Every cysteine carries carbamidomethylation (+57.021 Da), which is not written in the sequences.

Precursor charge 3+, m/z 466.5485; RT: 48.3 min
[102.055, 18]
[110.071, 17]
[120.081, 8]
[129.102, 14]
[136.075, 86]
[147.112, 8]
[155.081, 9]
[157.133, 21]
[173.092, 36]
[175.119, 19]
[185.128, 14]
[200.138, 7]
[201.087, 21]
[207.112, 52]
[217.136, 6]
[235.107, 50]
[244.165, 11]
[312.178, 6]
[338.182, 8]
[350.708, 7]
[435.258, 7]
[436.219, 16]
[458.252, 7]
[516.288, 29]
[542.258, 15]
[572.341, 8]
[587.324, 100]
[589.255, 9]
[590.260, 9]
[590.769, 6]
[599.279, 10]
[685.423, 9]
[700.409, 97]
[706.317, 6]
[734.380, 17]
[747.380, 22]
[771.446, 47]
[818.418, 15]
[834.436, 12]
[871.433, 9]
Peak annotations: y1 at 175.119; y2 at 312.178; y6 at 871.433; y6^2 at 436.219; y8^2 at 542.258; y9^2 at 599.279; b2 at 201.087; y9-NH3^2 at 590.769; a2 at 173.092; immonium E at 102.055; immonium H at 110.071; immonium F at 120.081
Best match: AENPDHFFQHR
ID confidence: very likely
PTMs: none
Calculated mass: 1396.6272 Da
Precursor error: -2.6 ppm
Explained intensity: 21%
Bonds covered: 5 of 10
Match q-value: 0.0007
Observed mass: 1396.624 Da
Peptide ends: one end was not made by the enzyme

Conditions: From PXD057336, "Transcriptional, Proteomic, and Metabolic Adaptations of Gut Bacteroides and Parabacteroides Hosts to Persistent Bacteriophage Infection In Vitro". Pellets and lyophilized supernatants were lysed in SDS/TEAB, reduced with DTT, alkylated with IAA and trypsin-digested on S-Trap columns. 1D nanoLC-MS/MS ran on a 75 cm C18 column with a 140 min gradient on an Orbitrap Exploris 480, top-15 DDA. The protein sample was treated with trypsin for digestion. Measured on Orbitrap Exploris 480 (HCD).